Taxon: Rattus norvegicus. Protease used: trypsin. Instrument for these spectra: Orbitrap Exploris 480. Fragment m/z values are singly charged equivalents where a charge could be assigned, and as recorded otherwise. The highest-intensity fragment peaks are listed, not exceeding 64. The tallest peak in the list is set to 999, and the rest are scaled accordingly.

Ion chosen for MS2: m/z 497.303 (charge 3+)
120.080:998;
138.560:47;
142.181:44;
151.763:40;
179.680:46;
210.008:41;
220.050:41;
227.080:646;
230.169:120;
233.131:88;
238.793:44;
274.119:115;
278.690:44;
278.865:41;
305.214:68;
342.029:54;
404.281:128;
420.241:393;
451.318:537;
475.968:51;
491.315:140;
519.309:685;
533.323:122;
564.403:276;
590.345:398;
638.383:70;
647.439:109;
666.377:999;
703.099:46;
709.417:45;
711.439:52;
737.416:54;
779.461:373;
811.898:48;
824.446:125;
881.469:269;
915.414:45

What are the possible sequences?
[+304.2071]-DVFLM[+15.9949]LK[+304.2071] (99%)

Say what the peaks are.
120.080,immonium F
305.214,cleaved tag
420.241,b1
451.318,y1
475.968,precursor-64^3
491.315,a2
519.309,b2
564.403,y2
638.383,a3
647.439,y3-64
666.377,b3
711.439,y3
779.461,b4

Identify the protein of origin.
Kinesin-like protein KIF2A (Kif2a, Q9WV63), residues 344 to 350 (not unique: other genes encoding it, 1).

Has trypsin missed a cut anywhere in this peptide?
No.

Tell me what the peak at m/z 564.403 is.
Peak at m/z 564.403, assigned y2: the last 2 residues (LK), charge 1+.